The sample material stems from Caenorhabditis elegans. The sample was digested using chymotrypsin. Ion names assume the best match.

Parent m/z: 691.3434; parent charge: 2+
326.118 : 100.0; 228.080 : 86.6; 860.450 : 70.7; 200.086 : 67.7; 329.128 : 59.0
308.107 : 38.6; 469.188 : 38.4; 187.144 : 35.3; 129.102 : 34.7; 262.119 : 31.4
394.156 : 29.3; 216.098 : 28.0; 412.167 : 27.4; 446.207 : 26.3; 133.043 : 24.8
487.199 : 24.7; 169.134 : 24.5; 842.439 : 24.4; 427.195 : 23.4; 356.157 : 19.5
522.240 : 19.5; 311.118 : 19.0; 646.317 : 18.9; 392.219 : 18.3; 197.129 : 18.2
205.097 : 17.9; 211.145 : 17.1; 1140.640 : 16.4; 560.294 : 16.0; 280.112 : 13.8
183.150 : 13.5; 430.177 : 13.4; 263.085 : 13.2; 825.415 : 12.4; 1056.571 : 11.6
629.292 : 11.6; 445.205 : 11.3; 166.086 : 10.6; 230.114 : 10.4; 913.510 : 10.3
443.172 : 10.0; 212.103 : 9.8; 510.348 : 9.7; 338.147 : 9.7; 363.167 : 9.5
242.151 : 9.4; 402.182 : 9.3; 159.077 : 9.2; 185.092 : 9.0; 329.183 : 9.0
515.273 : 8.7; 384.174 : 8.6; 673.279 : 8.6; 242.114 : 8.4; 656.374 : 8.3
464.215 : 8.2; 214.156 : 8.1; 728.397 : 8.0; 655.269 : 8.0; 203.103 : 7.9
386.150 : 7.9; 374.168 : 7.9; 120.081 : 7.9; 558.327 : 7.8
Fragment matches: 120.081 -> imm(F) | 133.043 -> imm(C(cam)) | 166.086 -> y1 | 187.144 -> a2 | 197.129 -> b2-H2O | 308.107 -> y2-H2O | 326.118 -> y2 | 522.240 -> y4 | 558.327 -> b5 | 728.397 -> b7-H2O | 842.439 -> b8-H2O | 860.450 -> b8 | 1056.571 -> b10
Best candidate: TLKNTSTNPVC(+57.02)F, highly likely, 90%
Formula: C59H96N16O20S | Monoisotopic mass: 1380.6708 Da | Precursor error: +1.1 ppm | From protein: Major sperm protein (vpr-1, O44782) | Protein positions: 31-42 | Organism: Caenorhabditis elegans